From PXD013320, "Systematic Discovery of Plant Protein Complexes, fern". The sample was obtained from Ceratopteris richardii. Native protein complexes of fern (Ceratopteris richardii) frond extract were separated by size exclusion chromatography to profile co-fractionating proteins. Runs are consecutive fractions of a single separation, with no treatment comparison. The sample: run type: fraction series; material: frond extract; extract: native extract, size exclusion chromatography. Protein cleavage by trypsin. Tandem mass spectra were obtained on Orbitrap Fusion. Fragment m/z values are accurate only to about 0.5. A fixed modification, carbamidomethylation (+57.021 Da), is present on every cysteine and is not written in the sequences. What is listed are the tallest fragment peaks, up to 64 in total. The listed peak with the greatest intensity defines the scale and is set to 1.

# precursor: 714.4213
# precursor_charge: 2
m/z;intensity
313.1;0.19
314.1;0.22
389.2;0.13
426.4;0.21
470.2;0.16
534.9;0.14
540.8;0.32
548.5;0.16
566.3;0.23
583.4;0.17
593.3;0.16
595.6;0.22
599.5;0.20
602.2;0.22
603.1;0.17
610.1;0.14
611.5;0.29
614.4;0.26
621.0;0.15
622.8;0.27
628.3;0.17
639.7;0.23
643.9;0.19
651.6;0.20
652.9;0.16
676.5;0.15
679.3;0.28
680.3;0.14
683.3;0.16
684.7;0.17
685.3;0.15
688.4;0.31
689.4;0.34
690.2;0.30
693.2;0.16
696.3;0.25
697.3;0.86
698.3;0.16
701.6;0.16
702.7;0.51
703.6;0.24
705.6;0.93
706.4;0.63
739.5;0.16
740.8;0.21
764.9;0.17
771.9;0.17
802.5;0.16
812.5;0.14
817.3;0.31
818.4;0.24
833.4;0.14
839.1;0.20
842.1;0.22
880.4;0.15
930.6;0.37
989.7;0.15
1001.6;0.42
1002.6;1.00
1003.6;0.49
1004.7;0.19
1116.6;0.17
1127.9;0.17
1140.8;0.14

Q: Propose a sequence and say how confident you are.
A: SLLIALQNWTLR
Probability: 99%
Could also be: nothing close

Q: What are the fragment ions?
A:
b3	314.1
y3	389.2
b6	611.5
y10++	614.4
y5	689.4
precursor-H2O++	705.6
b7	739.5
y6	817.3
y7	930.6
y8	1001.6
b10	1140.8

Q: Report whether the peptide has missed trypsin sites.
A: The peptide contains none.

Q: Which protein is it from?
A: NAD(P)H dehydrogenase (quinone) (KP509_09G020500, A0A8T2U5H0), residues 205 to 216.

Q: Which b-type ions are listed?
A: b3, b6, b7 and b10.

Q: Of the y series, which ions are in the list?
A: y3, y5, y6, y7, y8 and y10.